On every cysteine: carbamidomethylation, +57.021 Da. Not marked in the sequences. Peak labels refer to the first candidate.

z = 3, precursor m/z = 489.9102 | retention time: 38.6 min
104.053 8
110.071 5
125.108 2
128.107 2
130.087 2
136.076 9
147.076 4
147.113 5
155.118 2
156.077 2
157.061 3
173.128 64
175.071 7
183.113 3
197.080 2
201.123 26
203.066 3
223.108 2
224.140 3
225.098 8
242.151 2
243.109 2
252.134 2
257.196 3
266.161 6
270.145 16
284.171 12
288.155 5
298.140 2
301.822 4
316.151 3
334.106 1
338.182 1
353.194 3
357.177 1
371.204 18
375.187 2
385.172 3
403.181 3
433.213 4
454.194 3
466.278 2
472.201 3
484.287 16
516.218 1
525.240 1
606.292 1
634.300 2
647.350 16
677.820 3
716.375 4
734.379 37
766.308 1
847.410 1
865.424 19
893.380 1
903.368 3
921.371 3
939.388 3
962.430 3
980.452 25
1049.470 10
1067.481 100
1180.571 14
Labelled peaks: 147.113 y1 | 284.171 y2 | 371.204 y3 | 484.287 y4 | 647.350 y5 | 734.379 y6 | 865.424 y7 | 433.213 y7²⁺ | 980.452 y8 | 1067.481 y9 | 1180.571 y10 | 634.300 y11²⁺ | 677.820 y12²⁺ | 201.123 b2 | 288.155 b3 | 130.087 y1-NH3 | 266.161 y2-H2O | 353.194 y3-H2O | 466.278 y4-H2O | 716.375 y6-H2O | 847.410 y7-H2O | 962.430 y8-H2O | 1049.470 y9-H2O | 525.240 y9-H2O²⁺ | 183.113 b2-H2O | 270.145 b3-H2O | 173.128 a2 | 147.076 int. SS-CO | 157.061 int. SS-H2O | 175.071 int. SS | 203.066 int. SD | 225.098 int. SH | 298.140 int. ISD-H2O | 316.151 int. ISD | 334.106 int. SDM | 338.182 int. LSH | 375.187 int. SSIS | 403.181 int. SISD | 104.053 imm M | 110.071 imm H | 136.076 imm Y
Possible sequences:
1. ISSISDMSYLSHK | confident, 99%
Calculated monoisotopic mass: 1466.7075 Da
Precursor error: +0.8 ppm
Matched intensity: 90%
Source protein: Biotin carboxylase (SMACR_09567, A0A8S8ZG96)
Protein positions: 1162-1174

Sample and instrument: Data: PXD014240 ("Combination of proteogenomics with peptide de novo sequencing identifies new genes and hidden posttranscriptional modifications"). Source species: Sordaria macrospora. Sample details: strain: R19027 (wild type); genotype: wild type; genome: PRJNA391581; material: mycelium; time: 7 days; medium: BMM liquid medium; method: trypsin digestion, pH 8. For digestion, trypsin was used.